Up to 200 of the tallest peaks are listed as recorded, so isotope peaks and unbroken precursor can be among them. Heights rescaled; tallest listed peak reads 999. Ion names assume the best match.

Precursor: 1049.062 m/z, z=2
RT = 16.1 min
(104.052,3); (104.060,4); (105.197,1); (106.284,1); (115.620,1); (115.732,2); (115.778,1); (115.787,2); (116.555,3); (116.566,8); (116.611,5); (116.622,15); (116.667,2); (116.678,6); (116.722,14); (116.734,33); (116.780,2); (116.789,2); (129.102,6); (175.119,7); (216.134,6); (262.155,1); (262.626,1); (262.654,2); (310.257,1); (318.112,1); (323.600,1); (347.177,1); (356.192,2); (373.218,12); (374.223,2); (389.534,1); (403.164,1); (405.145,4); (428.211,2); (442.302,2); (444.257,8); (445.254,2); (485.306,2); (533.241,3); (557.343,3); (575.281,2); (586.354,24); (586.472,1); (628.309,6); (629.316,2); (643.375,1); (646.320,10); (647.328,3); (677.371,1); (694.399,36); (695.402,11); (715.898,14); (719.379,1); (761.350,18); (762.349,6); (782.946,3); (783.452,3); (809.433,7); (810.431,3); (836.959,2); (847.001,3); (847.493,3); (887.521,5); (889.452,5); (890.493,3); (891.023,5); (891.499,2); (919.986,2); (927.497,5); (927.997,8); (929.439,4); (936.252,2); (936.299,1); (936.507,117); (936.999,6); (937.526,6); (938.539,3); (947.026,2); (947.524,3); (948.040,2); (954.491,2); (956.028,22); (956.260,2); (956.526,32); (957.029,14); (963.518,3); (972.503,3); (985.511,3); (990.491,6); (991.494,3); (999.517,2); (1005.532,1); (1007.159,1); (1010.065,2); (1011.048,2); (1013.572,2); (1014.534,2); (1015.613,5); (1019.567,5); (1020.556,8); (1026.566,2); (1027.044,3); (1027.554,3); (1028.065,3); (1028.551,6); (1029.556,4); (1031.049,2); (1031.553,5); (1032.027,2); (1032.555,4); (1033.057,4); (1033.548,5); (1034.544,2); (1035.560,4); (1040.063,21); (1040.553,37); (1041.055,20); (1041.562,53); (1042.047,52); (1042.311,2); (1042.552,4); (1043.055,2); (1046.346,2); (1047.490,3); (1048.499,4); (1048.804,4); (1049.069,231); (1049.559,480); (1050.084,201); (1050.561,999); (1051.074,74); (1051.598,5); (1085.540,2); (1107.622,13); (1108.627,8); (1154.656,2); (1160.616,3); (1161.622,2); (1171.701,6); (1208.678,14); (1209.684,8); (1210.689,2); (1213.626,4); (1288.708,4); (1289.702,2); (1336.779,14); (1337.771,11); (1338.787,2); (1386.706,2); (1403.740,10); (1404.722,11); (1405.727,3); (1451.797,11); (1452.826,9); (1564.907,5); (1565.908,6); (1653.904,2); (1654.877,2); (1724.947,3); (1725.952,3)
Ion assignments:
Imm-M: 104.052
y1+: 175.119
b3+: 318.112
internal MSK: 347.177
y3-NH3+: 356.192
y3+: 373.218
y3+ iso1: 374.223
b4+: 405.145
y4+: 444.257
internal KLDK: 485.306
b5+: 533.241
y5+: 557.343
b6-H2O+: 628.309
b6-H2O+ iso1: 629.316
b6+: 646.320
b6+ iso1: 647.328
y6-NH3+: 677.371
y6+: 694.399
y6+ iso1: 695.402
b7+: 761.350
b7+ iso1: 762.349
y14++: 782.946
y14++ iso1: 783.452
y7+: 809.433
y7+ iso1: 810.431
y15++: 847.001
b8+: 889.452
y16++: 890.493
y8+: 937.526
y17-H2O++: 947.026
y17-NH3++: 947.524
y17++: 956.028
y17++ iso1: 956.526
y17++ iso2: 957.029
b9-H2O+: 972.503
b9+: 990.491
b9+ iso1: 991.494
precursor-H2O++: 1040.063
precursor-NH3++: 1040.553
precursor-NH3++ iso1: 1041.055
precursor++: 1049.069
y10+: 1107.622
y10+ iso1: 1108.627
b11+: 1160.616
b11+ iso1: 1161.622
y11+: 1208.678
y11+ iso1: 1209.684
y11+ iso2: 1210.689
b12+: 1288.708
b12+ iso1: 1289.702
y12+: 1336.779
b13-NH3+: 1386.706
b13+: 1403.740
y13+: 1451.797
y14+: 1564.907
y14+ iso1: 1565.908
What it could be:
* ADMSKLDKTGLKDHLAPTR (firm)
Mods: none | Molecular formula: C89H153N27O29S | Monoisotopic mass: 2096.1048 Da | Matched intensity: 22% | Bond coverage: 15 of 18 | Precursor neutral mass: 2096.109 Da | Order taken from the database: A1-D2, G10-L11, P17-T18

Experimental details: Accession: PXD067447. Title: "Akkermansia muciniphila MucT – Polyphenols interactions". Species: Akkermansia muciniphila ATCC BAA-835. Sample conditions: strain: MucT (ATCC BAA-835); material: cells; medium: basal medium; treatment: vehicle control; time: 21 h. The proteins underwent trypsin digestion. MS instrument: Orbitrap Exploris 480 | fragmentation: HCD.